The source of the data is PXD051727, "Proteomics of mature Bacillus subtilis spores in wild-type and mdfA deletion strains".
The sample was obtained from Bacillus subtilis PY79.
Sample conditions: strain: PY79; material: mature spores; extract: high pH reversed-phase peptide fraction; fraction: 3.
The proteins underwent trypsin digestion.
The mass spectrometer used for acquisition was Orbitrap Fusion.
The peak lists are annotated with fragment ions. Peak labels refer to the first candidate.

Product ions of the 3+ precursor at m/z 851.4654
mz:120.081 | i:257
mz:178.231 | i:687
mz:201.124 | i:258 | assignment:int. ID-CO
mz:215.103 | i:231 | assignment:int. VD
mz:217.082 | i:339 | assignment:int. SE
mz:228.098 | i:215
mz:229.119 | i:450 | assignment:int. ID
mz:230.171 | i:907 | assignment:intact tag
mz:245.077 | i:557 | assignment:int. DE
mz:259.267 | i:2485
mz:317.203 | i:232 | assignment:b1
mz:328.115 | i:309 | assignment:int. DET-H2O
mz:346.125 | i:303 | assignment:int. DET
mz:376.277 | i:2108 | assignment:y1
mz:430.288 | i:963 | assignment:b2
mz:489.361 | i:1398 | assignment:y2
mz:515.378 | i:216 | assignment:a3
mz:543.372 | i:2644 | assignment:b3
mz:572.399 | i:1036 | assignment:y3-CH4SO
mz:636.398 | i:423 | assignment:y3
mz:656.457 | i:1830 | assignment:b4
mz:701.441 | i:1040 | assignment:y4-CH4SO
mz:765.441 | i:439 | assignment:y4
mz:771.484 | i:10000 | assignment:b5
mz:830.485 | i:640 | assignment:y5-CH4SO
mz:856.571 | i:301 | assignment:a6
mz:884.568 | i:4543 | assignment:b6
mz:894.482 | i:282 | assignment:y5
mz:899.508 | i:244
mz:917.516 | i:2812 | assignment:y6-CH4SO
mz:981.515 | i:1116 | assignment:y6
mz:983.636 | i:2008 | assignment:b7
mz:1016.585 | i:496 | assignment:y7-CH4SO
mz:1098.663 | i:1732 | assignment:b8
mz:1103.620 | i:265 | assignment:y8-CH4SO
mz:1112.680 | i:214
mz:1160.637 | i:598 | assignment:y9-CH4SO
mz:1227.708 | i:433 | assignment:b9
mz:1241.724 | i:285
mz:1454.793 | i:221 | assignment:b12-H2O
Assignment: [TMT6plex]-SLLIDIVDETGSVSEEM[Oxidation]LK[TMT6plex]
Assignment confidence: high, 99%
Lower-ranked matches: n/a
Molecular formula: C105[13C]8H192N22[15N]2O39S | Monoisotopic mass: 2551.3708 Da | Mass error: +1.4 ppm | Intensity explained: 90% | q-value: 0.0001 | Protein: Endoribonuclease YbeY (ybeY, P46347) | Residues: 2-20 | Precursor neutral mass: 2551.374 Da